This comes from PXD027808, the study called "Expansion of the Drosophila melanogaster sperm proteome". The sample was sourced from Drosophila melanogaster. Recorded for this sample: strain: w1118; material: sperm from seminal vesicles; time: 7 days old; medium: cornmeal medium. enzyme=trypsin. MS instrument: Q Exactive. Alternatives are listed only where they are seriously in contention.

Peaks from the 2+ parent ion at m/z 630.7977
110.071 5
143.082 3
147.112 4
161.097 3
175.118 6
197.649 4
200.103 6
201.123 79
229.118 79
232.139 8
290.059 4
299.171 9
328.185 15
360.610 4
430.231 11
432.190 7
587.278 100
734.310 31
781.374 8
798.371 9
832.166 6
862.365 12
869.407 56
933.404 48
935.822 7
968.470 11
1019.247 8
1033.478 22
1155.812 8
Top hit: DIVAQM[Oxidation]PEEGR - firm, 99%
Modified residues: oxidation on M6
Formula: C51H85N15O20S
Calculated mass: 1259.5816 Da
Mass error: -0.6 ppm
Explained intensity: 82%
Cleavages seen: 7 of 10
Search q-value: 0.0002
Neutral mass: 1259.581 Da
Order taken from the database: D1-I2, P7-E9
Explained peaks:
y1+	175.12
y2+	232.14
y5+	587.28
y6+	734.31
y7+	862.37
y8+	933.40
b2+	229.12
b3+	328.19
y7-CH4SO+	798.37
y8-CH4SO+	869.41
y9-CH4SO+	968.47
a2+	201.12
int. AQ	200.10
int. VAQ	299.17